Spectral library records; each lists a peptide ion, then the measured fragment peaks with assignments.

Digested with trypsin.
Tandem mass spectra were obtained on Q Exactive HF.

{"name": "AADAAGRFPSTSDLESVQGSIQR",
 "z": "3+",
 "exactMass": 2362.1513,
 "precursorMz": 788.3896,
 "data": {"157.1331": 228, "159.0915": 63, "173.1278": [60, "int SI-CO"], "175.1185": [192, "y1+"], "185.1281": 241, "187.1069": [73, "int SV"], "199.0700": 51, "201.1225": [73, "int SI"], "214.1189": 43, "226.1183": 45, "240.1332": 49, "242.1499": [50, "int IQ"], "243.1349": [49, "int LE"], "258.1080": [404, "b3+"], "286.1500": [74, "y2-NH3+"], "299.7991": 49, "303.1764": [50, "y2+"], "314.1703": 87, "329.1446": [209, "b4+"], "335.6841": [73, "y6-H2O++"], "345.1585": 61, "400.1799": [72, "b5+"], "416.2611": [109, "y3+"], "444.2272": 90, "474.2912": 86, "488.1940": [87, "int PSTSD"], "503.2889": [105, "y4+"], "560.3142": [922, "y5+"], "613.3017": [73, "b7+"], "624.2890": [70, "b13++"], "662.8194": 64, "671.3426": [80, "y6-NH3+"], "688.3708": [1000, "y6+"], "760.3733": [259, "b8+"], "846.4562": 201, "848.3820": 166, "874.4665": [651, "y8+"], "975.5043": 79, "1003.5081": [365, "y9+"], "1090.5106": 94, "1111.0641": [73, "y21++"], "1116.6041": [94, "y10+"], "1247.5521": [352, "b13+"], "1318.6771": [85, "y12+"]}}
Chance of being right: 99%